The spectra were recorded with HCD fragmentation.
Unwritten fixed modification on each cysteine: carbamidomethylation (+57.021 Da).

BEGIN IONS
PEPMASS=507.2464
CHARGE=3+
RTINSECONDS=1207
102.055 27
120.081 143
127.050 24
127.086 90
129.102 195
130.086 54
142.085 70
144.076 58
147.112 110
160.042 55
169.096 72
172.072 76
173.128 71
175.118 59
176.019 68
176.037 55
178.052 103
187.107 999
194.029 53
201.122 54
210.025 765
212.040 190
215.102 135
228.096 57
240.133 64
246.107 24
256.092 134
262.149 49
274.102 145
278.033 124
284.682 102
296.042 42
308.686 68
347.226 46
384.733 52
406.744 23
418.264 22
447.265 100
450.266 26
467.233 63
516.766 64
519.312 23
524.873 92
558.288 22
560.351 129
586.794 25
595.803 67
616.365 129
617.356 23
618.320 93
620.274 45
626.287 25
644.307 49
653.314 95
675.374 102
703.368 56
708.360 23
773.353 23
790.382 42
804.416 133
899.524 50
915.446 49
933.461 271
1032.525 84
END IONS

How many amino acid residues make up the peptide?
It has 14 residues.

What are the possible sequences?
DVDGTVEEDLGKSR
Match probability: 99%
Competing matches: n/a

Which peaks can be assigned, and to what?
175.118 is y(1), 262.149 is y(2), 447.265 is y(4), 560.351 is y(5), 675.374 is y(6), 804.416 is y(7), 933.461 is y(8), 467.233 is y(8)++, 1032.525 is y(9), 516.766 is y(9)++, 595.803 is y(11)++, 653.314 is y(12)++, 215.102 is b(2), 915.446 is y(8)-H2O, 558.288 is y(10)-H2O++, 586.794 is y(11)-H2O++, 644.307 is y(12)-H2O++, 187.107 is a(2), 256.092 is int. DGT-H2O, 274.102 is int. DGT, 102.055 is immonium E

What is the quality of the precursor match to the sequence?
The theoretical m/z is 507.2460, which gives an error of +0.8 ppm.

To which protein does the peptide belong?
Endoplasmin (HSP90B1, P14625), residues 26 to 39.